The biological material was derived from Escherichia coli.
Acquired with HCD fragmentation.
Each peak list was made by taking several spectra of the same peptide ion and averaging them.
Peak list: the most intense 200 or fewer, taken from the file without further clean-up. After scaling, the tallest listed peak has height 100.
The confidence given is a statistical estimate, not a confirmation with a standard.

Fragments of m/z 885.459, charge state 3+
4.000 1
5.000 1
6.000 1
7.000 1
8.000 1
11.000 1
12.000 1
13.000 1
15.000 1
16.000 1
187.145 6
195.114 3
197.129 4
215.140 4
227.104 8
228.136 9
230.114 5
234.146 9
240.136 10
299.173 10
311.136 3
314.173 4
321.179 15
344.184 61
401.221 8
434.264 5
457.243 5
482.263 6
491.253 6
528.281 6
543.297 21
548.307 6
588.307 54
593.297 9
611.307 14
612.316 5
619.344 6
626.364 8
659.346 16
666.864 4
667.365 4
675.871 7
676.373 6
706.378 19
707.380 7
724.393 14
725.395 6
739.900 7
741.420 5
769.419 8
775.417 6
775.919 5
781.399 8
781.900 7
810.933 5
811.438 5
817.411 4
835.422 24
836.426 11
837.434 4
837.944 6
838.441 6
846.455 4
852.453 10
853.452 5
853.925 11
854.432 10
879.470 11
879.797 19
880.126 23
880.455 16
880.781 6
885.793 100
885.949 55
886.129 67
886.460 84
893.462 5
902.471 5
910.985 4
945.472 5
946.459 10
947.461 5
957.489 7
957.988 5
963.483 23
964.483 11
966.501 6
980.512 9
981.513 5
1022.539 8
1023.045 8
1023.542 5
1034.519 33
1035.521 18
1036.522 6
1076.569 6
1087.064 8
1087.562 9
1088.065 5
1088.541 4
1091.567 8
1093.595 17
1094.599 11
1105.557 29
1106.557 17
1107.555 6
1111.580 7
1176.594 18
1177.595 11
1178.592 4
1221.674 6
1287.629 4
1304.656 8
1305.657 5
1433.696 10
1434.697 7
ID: Q(pyro)LEKELQQLKEQAAAQESANLSSK, 99%
Elemental formula: C112H188N32O42
Calculated monoisotopic mass: 2653.3559 Da
From protein: Alanine--tRNA ligase (alaS, P00957)
Organism: Escherichia coli
Annotation: y10 1034.52 | y11 1105.56 | y8 835.42 | prec-NH3^3+ isotope 880.13 | y9 963.48 | prec-NH3^3+ 879.80 | y7 706.38 | y12 1176.59 | y10 isotope 1035.52 | y11 isotope 1106.56 | b9 1093.60 | prec-NH3^3+ 2nd isotope 880.46 | y3 321.18 | b6 724.39 | b5 611.31 | y12 isotope 1177.60 | y9 isotope 964.48 | y8 isotope 836.43 | b9 isotope 1094.60 | b7 852.45 | y9-NH3 946.46 | internal ANL 299.17 | y14 1433.70 | y2 234.15 | b8 980.51 | y20^2+ isotope 1087.56 | b5-H2O 593.30 | internal NL 228.14 | y15^2+ 781.40 | y19^2+ isotope 1023.05 | y20^2+ 1087.06 | y19^2+ 1022.54 | y13 1304.66 | b12^2+ 739.90 | y14 isotope 1434.70 | b11^2+ 675.87 | y7 isotope 707.38 | y15^2+ isotope 781.90 | y18-NH3^2+ 957.49 | y5 548.31 | b4 482.26 | prec-NH3^3+ 3rd isotope 880.78 | y16^2+ 837.94 | b9-NH3 1076.57 | b17-NH3^2+ 966.50 | b11^2+ isotope 676.37 | y6 619.34 | b6 isotope 725.40 | y16^2+ isotope 838.44 | y11 2nd isotope 1107.56 | y10 2nd isotope 1036.52 | b13^2+ 775.42 | b5 isotope 612.32 | y13 isotope 1305.66 | b7 isotope 853.45 | b13^2+ isotope 775.92 | b8 isotope 981.51 | y9-NH3 isotope 947.46 | b14^2+ isotope 811.44 | y4 434.26 | y19^2+ 2nd isotope 1023.54 | internal KEQA 457.24 | y18-NH3^2+ isotope 957.99 | y20^2+ 2nd isotope 1088.07 | y17-NH3^2+ 893.46 | b14^2+ 810.93 | y9-H2O 945.47 | b11-H2O^2+ 666.86 | y13-NH3 1287.63 | b15^2+ 846.46 | y8-H2O 817.41 | b11-H2O^2+ isotope 667.37 | y8 2nd isotope 837.43 | y12 2nd isotope 1178.59 | a2 197.13